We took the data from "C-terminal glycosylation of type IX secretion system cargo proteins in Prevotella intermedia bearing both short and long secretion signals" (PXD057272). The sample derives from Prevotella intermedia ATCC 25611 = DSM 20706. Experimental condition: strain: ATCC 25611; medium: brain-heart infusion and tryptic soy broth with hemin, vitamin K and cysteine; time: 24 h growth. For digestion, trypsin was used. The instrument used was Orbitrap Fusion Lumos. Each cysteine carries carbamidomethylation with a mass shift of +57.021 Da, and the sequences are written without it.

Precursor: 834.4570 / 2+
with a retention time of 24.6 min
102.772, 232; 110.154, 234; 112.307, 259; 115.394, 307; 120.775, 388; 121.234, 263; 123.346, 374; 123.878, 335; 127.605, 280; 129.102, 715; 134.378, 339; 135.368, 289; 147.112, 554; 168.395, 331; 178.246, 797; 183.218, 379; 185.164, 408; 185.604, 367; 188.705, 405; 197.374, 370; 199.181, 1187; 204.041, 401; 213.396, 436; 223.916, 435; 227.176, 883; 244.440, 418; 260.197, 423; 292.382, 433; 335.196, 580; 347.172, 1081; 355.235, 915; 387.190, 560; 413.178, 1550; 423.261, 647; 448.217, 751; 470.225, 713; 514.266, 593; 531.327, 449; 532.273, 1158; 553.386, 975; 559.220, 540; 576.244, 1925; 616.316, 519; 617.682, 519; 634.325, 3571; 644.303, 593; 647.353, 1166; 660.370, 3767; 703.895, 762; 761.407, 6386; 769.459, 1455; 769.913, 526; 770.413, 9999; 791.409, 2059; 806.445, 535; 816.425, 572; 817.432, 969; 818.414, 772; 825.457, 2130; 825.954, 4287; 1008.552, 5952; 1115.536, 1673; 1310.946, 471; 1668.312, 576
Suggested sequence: IIVARPENDERLDK, 99%
PTMs: none | Calculated monoisotopic mass: 1666.9002 Da | Residues whose order the peaks leave open: V3-R5, P6-D9
Peak annotations:
ion	m/z
y(1)-H2O+	129.102
y(1)+	147.112
a(2)+	199.181
b(2)+	227.176
DERL internal	514.266
y(4)+	531.327
b(5)+	553.386
b(11)++	647.353
y(5)+	660.370
b(12)++	703.895
b(13)++	761.407
p-H2O++	825.457
p-NH3++	825.954
b(9)+	1008.552
y(9)+	1115.536